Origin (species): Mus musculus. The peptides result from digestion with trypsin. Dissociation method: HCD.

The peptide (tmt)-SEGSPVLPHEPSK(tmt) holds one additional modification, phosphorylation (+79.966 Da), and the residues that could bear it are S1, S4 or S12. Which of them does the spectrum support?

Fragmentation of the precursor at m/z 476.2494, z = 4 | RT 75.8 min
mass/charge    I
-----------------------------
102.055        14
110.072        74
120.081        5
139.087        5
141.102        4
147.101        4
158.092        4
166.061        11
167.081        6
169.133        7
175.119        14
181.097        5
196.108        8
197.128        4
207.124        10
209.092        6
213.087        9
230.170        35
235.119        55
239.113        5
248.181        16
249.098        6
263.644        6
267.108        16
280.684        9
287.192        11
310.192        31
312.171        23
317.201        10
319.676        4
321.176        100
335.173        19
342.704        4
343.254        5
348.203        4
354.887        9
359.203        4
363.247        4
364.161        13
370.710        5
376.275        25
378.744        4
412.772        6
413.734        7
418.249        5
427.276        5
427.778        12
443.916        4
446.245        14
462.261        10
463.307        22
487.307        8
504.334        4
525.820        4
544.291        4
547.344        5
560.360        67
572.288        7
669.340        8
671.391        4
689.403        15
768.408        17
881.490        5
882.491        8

The residue carrying it is S4: (tmt)-SEGS(ph)PVLPHEPSK(tmt). A fit to b1 at 317.201 and b2 at 446.245 is obtained with S4 and not with S1. Modification at S4 explains y2 at 463.307, y3 at 560.360 and y4 at 689.403; modification at S12 does not.

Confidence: 0.99
Fragment ions: 102.06 E immonium | 110.07 H immonium | 230.17 tag ion | 280.68 y3^2 | 317.20 b1 | 348.20 LPH internal | 364.16 PHE internal | 376.28 y1 | 413.73 y5^2 | 418.25 a2 | 446.25 b2 | 462.26 y6^2 | 463.31 y2 | 560.36 y3 | 572.29 b4-H3PO4 | 669.34 b5-H3PO4 | 671.39 y4-H2O | 689.40 y4 | 768.41 b6-H3PO4 | 881.49 b7-H3PO4